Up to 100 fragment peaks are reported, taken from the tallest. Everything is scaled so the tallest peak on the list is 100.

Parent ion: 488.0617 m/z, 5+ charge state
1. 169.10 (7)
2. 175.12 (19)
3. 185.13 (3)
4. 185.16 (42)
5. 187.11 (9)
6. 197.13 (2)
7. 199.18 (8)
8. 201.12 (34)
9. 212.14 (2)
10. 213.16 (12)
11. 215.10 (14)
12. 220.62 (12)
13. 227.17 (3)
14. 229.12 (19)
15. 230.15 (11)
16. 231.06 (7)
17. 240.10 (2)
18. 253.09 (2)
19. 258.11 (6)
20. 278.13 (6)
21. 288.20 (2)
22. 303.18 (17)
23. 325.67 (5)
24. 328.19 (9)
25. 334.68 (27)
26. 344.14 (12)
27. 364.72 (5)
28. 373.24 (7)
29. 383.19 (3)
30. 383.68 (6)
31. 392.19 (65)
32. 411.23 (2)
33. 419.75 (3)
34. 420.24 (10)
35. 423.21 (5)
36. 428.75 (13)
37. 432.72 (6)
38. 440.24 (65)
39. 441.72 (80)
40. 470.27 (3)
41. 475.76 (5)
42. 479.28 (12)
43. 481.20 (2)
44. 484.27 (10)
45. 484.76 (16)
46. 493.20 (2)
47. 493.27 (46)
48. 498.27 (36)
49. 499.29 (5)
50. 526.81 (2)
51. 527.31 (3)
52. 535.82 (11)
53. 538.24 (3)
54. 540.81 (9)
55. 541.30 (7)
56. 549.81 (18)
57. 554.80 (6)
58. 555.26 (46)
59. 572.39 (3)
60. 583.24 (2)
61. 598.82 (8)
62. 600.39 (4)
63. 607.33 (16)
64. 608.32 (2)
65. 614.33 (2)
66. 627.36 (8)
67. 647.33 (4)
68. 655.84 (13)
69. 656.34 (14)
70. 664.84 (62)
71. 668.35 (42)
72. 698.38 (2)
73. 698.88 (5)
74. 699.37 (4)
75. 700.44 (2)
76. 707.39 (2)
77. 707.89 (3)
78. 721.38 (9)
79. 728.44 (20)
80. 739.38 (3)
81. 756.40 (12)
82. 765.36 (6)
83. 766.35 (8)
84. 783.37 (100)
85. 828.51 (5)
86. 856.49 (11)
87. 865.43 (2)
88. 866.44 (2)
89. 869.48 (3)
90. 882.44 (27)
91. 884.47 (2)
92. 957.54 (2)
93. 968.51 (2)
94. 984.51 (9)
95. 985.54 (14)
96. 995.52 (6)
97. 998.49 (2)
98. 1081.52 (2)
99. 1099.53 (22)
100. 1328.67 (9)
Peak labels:
y1+ +R 175.12
y2+ +Q 303.18
y3+ +H 440.24
y3++ 220.62
y4+ +D 555.26
y4++ 278.13
y5+ +L 668.35
y5++ 334.68
y6+ +D 783.37
y6++ 392.19
y7+ +V 882.44
y7++ 441.72
y8+ +L 995.52
y8++ 498.27
y9++ +L 554.80
b2+ +TK 230.15
b6+ 728.44
b6++ 364.72
b7+ +Q 856.49
b7++ 428.75
b8+ +E 985.54
b8++ 493.27
b9++ +L 549.81
b10++ +D 607.33
b11+ +D 1328.67
b11++ 664.84
b12++ +L 721.38
y3-NH3+ 423.21
y4-NH3+ 538.24
y5-H2O++ 325.67
y6-H2O+ 765.36
y6-NH3+ 766.35
y6-H2O++ 383.19
y6-NH3++ 383.68
y7-H2O++ 432.72
b2-H2O+ 212.14
b4-NH3+ 470.27
b7-H2O++ 419.75
b7-NH3++ 420.24
b8-NH3+ 968.51
b8-H2O++ 484.27
b8-NH3++ 484.76
b9-H2O++ 540.81
b9-NH3++ 541.30
b10-NH3++ 598.82
b11-H2O++ 655.84
b11-NH3++ 656.34
a6+ 700.44
a7+ 828.51
a8+ 957.54
internal-LV-CO 185.16
internal-VD-CO 187.11
internal-LL-CO 199.18
internal-LD-CO 201.12
internal-LV 213.16
internal-VD 215.10
internal-LL 227.17
internal-LD 229.12
internal-DD 231.06
internal-QE-H2O 240.10
internal-DH 253.09
internal-QE 258.11
internal-LVD 328.19
internal-LDD 344.14
internal-DLDH 481.20
internal-TRLQ 499.29
Likeliest peptide: TKTRLQQELDDLLVDLDHQR [0.99]
PTMs: none
Calculated mass: 2435.2769 Da
Share of listed intensity explained: 88%
Protein's organism: Homo sapiens
Measured neutral mass: 2435.272 Da
Order taken from the database: T1-K2, T3-Q6

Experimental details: Organism of origin: Homo sapiens. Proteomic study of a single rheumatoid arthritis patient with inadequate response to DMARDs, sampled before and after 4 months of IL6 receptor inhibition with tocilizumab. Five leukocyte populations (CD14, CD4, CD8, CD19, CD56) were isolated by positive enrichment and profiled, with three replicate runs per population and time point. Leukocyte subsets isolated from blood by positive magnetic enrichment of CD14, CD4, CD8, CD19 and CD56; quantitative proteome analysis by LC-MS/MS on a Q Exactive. Conditions of this sample: clinical group: rheumatoid arthritis; material: CD14+ monocytes; method: LC-MS/MS Q Exactive. The digest was prepared with trypsin. The technique used to fragment the peptides was HCD.